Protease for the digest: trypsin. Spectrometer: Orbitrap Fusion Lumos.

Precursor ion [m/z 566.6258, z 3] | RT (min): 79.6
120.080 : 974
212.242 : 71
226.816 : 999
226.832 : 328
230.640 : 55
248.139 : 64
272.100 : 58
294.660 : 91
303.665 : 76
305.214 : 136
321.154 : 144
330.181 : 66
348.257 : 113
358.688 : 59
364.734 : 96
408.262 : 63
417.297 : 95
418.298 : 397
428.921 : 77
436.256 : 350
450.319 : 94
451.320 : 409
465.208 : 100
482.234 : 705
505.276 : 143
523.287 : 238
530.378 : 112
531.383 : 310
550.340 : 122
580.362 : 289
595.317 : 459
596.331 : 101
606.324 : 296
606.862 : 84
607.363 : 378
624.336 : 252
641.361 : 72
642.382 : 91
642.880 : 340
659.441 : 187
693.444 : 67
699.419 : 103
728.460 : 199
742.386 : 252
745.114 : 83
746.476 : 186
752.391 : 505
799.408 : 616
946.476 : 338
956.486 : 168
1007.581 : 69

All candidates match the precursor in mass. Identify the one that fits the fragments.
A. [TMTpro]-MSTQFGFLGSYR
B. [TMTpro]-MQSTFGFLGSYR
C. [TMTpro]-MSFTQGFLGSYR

Answer: A

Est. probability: 0.99
Interpreted peaks: 120.08 Imm-F, 305.21 cleaved tag, 321.15 y2-NH3, 408.26 a1, 436.26 b1, 465.21 y4-NH3, 482.23 y4, 505.28 b2-H2O, 523.29 b2, 595.32 y5, 606.32 b3-H2O, 624.34 b3, 742.39 y6, 752.39 b4, 799.41 y7, 946.48 y8, 956.49 b6